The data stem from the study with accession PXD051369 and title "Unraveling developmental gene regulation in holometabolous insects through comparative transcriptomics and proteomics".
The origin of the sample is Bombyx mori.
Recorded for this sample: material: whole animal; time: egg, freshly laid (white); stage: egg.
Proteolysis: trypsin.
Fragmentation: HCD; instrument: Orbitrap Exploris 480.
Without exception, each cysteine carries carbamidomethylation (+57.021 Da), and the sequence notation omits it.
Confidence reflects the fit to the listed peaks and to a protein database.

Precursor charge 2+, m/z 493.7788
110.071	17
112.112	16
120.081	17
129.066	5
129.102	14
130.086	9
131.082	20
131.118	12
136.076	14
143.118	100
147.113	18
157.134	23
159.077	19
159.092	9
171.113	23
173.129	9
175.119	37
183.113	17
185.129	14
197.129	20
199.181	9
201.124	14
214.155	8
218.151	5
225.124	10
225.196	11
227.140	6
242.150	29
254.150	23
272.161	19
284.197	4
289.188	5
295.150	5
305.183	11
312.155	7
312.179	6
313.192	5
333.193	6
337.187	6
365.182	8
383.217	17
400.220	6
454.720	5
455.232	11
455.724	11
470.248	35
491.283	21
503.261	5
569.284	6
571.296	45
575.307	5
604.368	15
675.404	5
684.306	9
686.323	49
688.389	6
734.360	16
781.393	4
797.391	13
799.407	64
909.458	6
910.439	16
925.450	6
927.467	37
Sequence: [Gln->pyro-Glu]-QLSALSVSAK, good
Monoisotopic mass: 985.5444 Da
Organism: Bombyx mori
Order not fixed by the main ion series: Q1-L2, S6-V7
Marked peaks: 147.113 y1+, 218.151 y2+, 305.183 y3+, 491.283 y5+, 604.368 y6+, 675.404 y7+, 225.124 b2+, 312.155 b3+, 129.102 y1-H2O+, 130.086 y1-NH3+, 201.124 y2-NH3+, 365.182 b4-H2O+, 197.129 a2+